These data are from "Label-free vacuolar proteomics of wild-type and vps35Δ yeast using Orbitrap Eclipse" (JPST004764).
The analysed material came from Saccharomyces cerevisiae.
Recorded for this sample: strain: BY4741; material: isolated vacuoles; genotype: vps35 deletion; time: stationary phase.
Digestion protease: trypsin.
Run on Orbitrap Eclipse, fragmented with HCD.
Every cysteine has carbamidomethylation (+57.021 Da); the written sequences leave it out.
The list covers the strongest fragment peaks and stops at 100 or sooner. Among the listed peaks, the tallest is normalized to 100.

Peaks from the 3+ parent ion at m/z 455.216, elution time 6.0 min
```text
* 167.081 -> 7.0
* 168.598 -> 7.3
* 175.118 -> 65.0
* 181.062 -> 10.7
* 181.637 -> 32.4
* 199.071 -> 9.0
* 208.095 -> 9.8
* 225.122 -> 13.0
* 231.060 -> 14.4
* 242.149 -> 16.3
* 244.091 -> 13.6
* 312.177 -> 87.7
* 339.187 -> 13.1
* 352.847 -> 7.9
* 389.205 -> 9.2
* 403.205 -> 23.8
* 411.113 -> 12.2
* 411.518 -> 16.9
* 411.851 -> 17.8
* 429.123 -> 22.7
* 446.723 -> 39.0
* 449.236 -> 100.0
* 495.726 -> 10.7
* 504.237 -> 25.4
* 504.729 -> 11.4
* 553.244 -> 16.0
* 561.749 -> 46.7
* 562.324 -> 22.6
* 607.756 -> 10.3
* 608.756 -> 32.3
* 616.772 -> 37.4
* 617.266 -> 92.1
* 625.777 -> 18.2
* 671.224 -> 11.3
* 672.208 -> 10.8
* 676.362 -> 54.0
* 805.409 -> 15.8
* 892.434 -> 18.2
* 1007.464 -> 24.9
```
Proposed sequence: IQDDSENIHHR
Probability: 99%
Other contenders: none
Mods: none
Chemical formula: C55H86N20O21
Calculated monoisotopic mass: 1362.6276 Da
Organism: Saccharomyces cerevisiae
Neutral mass: 1362.626 Da
Order not shown by the fragments: none
What each peak is: [(175.118, "y1"), (225.122, "y3(2+)"), (231.060, "internal DD"), (242.149, "b2"), (244.091, "internal QD"), (312.177, "y2"), (403.205, "y6(2+)"), (446.723, "y7(2+)"), (449.236, "y3"), (495.726, "y8-NH3(2+)"), (504.237, "y8(2+)"), (561.749, "y9(2+)"), (562.324, "y4"), (616.772, "y10-H2O(2+)"), (617.266, "y10-NH3(2+)"), (625.777, "y10(2+)"), (676.362, "y5"), (805.409, "y6"), (892.434, "y7"), (1007.464, "y8")]